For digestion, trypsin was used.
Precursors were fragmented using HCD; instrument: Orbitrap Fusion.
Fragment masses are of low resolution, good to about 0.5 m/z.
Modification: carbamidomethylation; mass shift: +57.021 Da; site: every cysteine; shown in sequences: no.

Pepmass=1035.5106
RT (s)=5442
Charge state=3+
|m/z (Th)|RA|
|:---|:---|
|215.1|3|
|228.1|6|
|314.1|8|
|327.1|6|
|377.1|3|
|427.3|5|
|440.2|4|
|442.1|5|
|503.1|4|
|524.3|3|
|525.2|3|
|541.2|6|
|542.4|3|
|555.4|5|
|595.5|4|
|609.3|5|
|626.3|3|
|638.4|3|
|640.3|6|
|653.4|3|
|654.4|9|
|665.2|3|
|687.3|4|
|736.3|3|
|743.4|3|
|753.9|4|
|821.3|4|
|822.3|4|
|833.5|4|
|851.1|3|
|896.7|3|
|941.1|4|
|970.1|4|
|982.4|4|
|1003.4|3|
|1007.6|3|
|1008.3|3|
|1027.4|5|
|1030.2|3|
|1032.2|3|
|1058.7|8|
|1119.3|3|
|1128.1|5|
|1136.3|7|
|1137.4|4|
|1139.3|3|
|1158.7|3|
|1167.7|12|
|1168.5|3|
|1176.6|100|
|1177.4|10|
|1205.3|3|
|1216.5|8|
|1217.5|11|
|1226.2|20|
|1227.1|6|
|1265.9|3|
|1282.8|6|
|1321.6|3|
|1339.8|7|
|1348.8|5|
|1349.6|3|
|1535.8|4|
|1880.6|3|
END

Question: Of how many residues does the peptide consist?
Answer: Residue count: 28.

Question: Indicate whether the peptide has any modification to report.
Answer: Modifications to report: none.

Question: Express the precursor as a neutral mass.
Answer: In daltons, 3103.510, from (m/z − 1.00728) × 3.

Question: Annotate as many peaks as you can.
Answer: 503.1 (y4), 687.3 (y6), 1216.5 (y11), 941.1 (y16(2+)), 1128.1 (y20(2+)), 1176.6 (y21(2+)), 1226.2 (y22(2+)), 1282.8 (y23(2+)), 1339.8 (y24(2+)), 215.1 (b2), 314.1 (b3), 427.3 (b4), 541.2 (b5), 654.4 (b6), 1321.6 (b13), 1167.7 (y21-H2O(2+)), 524.3 (b5-NH3), 736.3 (b7-NH3), 833.5 (b8-NH3), 1217.5 (y22-NH3(2+) or y22-H2O(2+))

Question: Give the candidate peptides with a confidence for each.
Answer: VDVINLVPSGTEPHDWEPSTEDIANLEK, firm

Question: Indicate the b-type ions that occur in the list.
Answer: b2, b3, b4, b5, b6 and b13.

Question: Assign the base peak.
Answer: The signal at m/z 1176.6 corresponds to y21(2+), namely the last 21 residues (PSGTEPHDWEPSTEDIANLEK), charge 2+.

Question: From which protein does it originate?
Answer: ABC transporter, substrate-binding protein (HMPREF0389_00054, D6GR50), residues 62 to 89.

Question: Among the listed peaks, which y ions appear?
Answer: y4, y6, y11, y16, y20, y21, y22, y23 and y24.